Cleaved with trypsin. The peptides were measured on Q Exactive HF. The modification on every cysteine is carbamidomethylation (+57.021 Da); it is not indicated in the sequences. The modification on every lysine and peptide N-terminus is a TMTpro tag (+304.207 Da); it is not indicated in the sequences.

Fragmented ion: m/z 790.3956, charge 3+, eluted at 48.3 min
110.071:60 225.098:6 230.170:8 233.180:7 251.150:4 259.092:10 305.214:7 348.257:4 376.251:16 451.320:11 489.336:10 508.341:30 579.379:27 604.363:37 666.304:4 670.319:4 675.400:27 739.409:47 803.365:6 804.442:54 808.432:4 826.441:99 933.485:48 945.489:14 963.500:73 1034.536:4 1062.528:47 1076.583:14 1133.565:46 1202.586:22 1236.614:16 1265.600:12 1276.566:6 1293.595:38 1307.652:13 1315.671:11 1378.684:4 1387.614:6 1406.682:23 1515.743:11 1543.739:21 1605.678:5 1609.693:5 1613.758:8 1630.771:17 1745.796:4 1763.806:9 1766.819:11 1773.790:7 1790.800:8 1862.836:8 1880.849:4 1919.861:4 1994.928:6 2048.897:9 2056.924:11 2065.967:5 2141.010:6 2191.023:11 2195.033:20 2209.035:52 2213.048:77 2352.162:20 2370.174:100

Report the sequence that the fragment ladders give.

The 3+ precursor at m/z 790.3956 corresponds to a neutral mass of 2368.165 Da.

y series (read from the C-terminus; start 19.018, water plus a proton):
y1 451.320: +432.302 = K(+304.21)
y2 508.341: +57.021 = G
y3 579.379: +71.038 = A
y4 739.409: +160.030 = C(+57.02)
y5 826.441: +87.032 = S
y6 963.500: +137.059 = H
y7 1076.583: +113.083 = L/I
y8 1236.614: +160.031 = C(+57.02)
y9 1307.652: +71.038 = A
y ion 1880.849: +573.197 = a gap that this step does not resolve
Gap from the last y ion to MH+: 488.32 = a gap (could be A + L/I, after taking off the terminal +304.21, in either order)

b series | from N-terminus | start H+ (1.007):
b1 376.251: +375.244 = A with the terminal +304.21
b2 489.336: +113.085 = L/I
b3 604.363: +115.027 = D
b4 675.400: +71.037 = A
b5 804.442: +129.042 = E
b6 933.485: +129.043 = E
b7 1062.528: +129.043 = E
b8 1133.565: +71.037 = A
b9 1293.595: +160.030 = C(+57.02)
b10 1406.682: +113.087 = L/I
b11 1543.739: +137.057 = H
b12 1630.771: +87.032 = S
b13 1790.800: +160.029 = C(+57.02)
From the end of the b ladder to the whole peptide (MH+, less water): 560.36 = a gap (could be K(+304.21) + Q, in either order)

This spectrum was matched to ALDAEEEACLHSCAGK, which has a computed mass of 2368.165 Da. These steps cannot tell L from I.

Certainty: 99%
Fragment annotation:
- H immonium, 110.071
- internal HS, 225.098
- internal LH, 251.150
- internal EE, 259.092
- whole tag, 305.214
- a1, 348.257
- b1, 376.251
- y1, 451.320
- b2, 489.336
- y2, 508.341
- y3, 579.379
- b3, 604.363
- b4, 675.400
- y4, 739.409
- b5, 804.442
- y5-H2O, 808.432
- y5, 826.441
- b6, 933.485
- y6-H2O, 945.489
- y6, 963.500
- a7, 1034.536
- b7, 1062.528
- y7, 1076.583
- b8, 1133.565
- y8, 1236.614
- a9, 1265.600
- b9, 1293.595
- y9, 1307.652
- a10, 1378.684
- b10, 1406.682
- a11, 1515.743
- b11, 1543.739
- b12, 1630.771
- b13, 1790.800
- y14-H2O, 1862.836
- y14, 1880.849